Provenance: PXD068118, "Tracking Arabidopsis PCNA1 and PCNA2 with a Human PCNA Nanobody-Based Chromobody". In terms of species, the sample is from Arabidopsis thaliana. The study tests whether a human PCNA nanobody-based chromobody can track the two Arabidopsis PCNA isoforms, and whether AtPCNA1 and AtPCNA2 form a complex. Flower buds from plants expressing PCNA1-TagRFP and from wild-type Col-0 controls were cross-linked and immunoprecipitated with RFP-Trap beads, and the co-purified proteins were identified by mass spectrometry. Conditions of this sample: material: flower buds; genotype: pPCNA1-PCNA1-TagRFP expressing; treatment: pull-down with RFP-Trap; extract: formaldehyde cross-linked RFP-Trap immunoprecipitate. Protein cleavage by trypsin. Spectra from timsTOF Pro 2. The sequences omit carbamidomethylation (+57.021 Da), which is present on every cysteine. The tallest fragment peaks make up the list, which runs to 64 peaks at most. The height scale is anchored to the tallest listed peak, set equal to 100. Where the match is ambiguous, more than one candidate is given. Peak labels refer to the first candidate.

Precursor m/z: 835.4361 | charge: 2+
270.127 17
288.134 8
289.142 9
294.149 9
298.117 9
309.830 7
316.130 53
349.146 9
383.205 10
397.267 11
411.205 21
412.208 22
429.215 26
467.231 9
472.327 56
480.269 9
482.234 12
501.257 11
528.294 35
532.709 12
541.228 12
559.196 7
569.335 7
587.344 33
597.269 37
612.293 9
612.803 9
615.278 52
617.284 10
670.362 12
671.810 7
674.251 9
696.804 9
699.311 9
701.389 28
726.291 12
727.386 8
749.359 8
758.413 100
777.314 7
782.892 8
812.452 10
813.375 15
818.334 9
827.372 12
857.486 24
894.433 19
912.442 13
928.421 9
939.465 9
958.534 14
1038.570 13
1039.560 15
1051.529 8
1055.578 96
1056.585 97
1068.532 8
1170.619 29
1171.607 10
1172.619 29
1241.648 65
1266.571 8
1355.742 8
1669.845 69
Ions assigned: y7 = 758.413, y10 13C = 1056.585, y10 = 1055.578, parent = 1669.845, y12 = 1241.648, y4 = 472.327, b2 = 316.130, b5 = 615.278, b5-H2O = 597.269, y10 2+ = 528.294, y5 = 587.344, y11 = 1170.619, y6 = 701.389, b3 = 429.215, y8 = 857.486, b3-H2O = 411.205, b8-H2O = 894.433, b7 = 813.375, y9 = 958.534, b8 = 912.442, y10-NH3 = 1038.570, b4-H2O = 482.234, y12-NH3 2+ = 612.803, b2-H2O = 298.117, a2 = 288.134
Possible sequences:
1. EWLADPTVGNN[Deamidated]AIIR (confidence 95%)
Cleavages seen: 10 of 14
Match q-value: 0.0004
Species: Arabidopsis thaliana
Neutral mass: 1668.858 Da
Residues whose order the peaks leave open: E1-W2, A12-R15